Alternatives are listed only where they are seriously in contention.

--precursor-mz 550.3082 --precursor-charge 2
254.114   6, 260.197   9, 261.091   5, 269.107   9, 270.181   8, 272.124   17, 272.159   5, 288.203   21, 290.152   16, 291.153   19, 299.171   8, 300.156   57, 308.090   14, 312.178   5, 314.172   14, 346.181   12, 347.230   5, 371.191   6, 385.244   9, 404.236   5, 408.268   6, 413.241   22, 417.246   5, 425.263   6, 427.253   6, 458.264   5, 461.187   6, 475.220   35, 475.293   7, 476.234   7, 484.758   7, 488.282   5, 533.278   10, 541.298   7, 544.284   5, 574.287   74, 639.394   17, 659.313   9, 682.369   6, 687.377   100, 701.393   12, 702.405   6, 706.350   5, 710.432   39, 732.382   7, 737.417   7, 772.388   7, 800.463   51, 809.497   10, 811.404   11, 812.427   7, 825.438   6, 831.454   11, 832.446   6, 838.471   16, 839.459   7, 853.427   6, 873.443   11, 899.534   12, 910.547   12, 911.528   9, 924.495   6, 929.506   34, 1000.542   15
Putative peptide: VAEILVENGR
Estimated probability: 90%
PTMs: none
Molecular formula: C47H82N14O16
Precursor error: -1.3 ppm
Share of listed intensity explained: 48%
Backbone bonds with an ion: 7 of 9
Observed mass: 1098.602 Da
Fragment matches:
346.18 → y3
475.22 → y4
574.29 → y5
687.38 → y6
800.46 → y7
929.51 → y8
1000.54 → y9
300.16 → b3
413.24 → b4
272.16 → a3
385.24 → a4
541.30 → p-18(2+)
314.17 → internal-AEI
427.25 → internal-AEIL

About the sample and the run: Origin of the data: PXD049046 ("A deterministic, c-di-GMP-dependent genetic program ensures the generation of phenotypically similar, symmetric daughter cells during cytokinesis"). The sample was obtained from Myxococcus xanthus. Recorded for this sample: material: cells; treatment: biotin 100 µM and cephalexin 35 µg/ml; time: 4 h; medium: 1% CTT liquid medium; extract: streptavidin enrichment of biotinylated proteins, on-bead tryptic digest. The proteins underwent trypsin digestion. Instrument = Orbitrap Exploris 480; fragmentation = HCD.